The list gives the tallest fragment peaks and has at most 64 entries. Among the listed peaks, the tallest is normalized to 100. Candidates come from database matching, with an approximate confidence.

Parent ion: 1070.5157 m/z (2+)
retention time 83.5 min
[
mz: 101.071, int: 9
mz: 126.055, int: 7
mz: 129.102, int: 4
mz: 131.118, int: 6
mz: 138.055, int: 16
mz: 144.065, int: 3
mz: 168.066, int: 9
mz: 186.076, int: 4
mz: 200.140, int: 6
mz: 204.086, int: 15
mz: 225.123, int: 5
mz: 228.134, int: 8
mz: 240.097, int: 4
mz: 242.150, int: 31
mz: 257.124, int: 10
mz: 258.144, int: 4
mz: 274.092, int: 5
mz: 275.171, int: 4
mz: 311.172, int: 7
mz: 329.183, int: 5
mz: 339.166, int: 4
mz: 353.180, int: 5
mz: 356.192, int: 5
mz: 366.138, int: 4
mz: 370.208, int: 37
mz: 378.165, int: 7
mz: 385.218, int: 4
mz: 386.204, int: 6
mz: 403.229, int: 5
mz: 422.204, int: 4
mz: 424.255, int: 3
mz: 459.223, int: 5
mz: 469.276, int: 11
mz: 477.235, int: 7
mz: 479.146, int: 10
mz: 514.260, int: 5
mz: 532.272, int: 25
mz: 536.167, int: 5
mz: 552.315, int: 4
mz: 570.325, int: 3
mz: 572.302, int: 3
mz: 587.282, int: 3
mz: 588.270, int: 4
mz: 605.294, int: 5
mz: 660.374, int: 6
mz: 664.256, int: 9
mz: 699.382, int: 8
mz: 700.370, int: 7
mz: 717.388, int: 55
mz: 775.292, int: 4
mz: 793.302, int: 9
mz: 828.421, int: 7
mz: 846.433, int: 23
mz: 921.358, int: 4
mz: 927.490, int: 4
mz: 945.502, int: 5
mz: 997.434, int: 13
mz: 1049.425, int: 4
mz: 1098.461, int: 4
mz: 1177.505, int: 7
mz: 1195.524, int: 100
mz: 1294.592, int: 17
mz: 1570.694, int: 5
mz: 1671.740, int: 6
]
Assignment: LQQVTFEVPTC[Trioxidation]EGKEQQK
Estimated probability: 80%
Neutral mass: 2139.017 Da
Peak assignments: y10 (1195.524) | b6 (717.388) | b3 (370.208) | b2 (242.150) | y4 (532.272) | b7 (846.433) | b11 (1294.592) | y8 (997.434) | b4 (469.276) | internal PTC[Trioxidation]E (479.146) | internal QQ (257.124) | immonium Q (101.071) | internal PTC[Trioxidation]EGK (664.256) | internal QV (228.134) | b6-H2O (699.382) | b7-H2O (828.421) | internal TFE (378.165) | b6-NH3 (700.370) | internal QVT-H2O (311.172) | y10-H2O (1177.505) | internal VTFE (477.235) | y3-NH3 (386.204) | internal QV-CO (200.140) | y14 (1671.740) | y5 (660.374) | b3-NH3 (353.180) | b8 (945.502) | y4-H2O (514.260) | internal QQV (356.192) | y3 (403.229) | internal QVT (329.183) | b2-NH3 (225.123) | internal PTC[Trioxidation]EG (536.167) | y13 (1570.694) | y1-H2O (129.102) | y2-NH3 (258.144) | y2 (275.171) | y9 (1098.461) | y3-H2O (385.218) | b5-H2O (552.315) | b8-H2O (927.490) | b5 (570.325)

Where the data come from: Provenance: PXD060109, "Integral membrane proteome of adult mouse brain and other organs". The sample under study is from Mus musculus. Sample details: genotype: wild type; material: forebrain; extract: integral membrane fraction (carbonate-extracted); time: adult. The protein sample was treated with trypsin for digestion.